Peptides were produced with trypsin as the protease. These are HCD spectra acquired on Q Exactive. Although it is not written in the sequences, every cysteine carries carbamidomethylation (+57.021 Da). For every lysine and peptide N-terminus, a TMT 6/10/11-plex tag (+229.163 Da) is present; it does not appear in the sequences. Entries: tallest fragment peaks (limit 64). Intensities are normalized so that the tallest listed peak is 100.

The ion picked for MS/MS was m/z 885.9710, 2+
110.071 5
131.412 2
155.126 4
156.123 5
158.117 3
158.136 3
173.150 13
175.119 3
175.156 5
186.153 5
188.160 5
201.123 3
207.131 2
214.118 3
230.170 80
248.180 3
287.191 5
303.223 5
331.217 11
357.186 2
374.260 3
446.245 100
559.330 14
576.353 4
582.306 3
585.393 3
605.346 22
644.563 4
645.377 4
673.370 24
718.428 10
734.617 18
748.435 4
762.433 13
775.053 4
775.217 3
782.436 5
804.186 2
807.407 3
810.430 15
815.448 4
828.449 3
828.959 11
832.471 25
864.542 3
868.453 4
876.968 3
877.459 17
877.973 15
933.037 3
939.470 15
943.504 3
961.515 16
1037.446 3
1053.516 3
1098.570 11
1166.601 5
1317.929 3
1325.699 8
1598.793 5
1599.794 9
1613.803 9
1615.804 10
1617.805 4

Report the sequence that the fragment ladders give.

The neutral mass is 1769.927 Da for the 2+ precursor at m/z 885.9710.

y ladder, read from the C-terminal end, beginning with water plus a proton (19.018):
y 605.346: +586.328 = residues not identified by this step
y 718.428: +113.082 = L/I
y 832.471: +114.043 = N
y 961.515: +129.044 = E
y 1098.570: +137.055 = H
y 1325.699: +227.129 = a gap that could be A + R, or L/I + N, or Q + V
Subtracting the last y ion from MH+: 445.24 = a gap that could be D + T, or E + S, after taking off the terminal +229.16

b ions, from the N-terminus, starting at a proton (1.007):
b1 331.217: +330.210 = T with the terminal +229.16
b2 446.245: +115.028 = D
b3 559.330: +113.085 = L/I
b4 673.370: +114.040 = N
b5 810.430: +137.060 = H
b6 939.470: +129.040 = E
b7 1053.516: +114.046 = N
b8 1166.601: +113.085 = L/I
Difference between MH+ less water and the last b ion: 586.32 = residues not identified by this step

Reading, N- to C-terminus: TDLNHENL<586.328> (unresolved stretches are given as masses). Any L could be I.

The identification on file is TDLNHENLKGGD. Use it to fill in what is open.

The gap of 586.328 is K(tmt)GGD, calculated 586.328.
Total: 1769.931 Da calculated, 1769.927 Da from the precursor.

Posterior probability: 99%
Peak labels: immonium H (110.071) | intact tag (230.170) | a1 (303.223) | b1 (331.217) | b2 (446.245) | b3 (559.330) | int(NLK) (585.393) | y4 (605.346) | a4 (645.377) | b4 (673.370) | y5 (718.428) | b9++ (762.433) | b10-NH3++ (782.436) | b5 (810.430) | y6-NH3 (815.448) | y6 (832.471) | precursor-H2O++ (876.968) | precursor-NH3++ (877.459) | b6 (939.470) | y7-H2O (943.504) | y7 (961.515) | b7 (1053.516) | y8 (1098.570) | b8 (1166.601) | y10 (1325.699)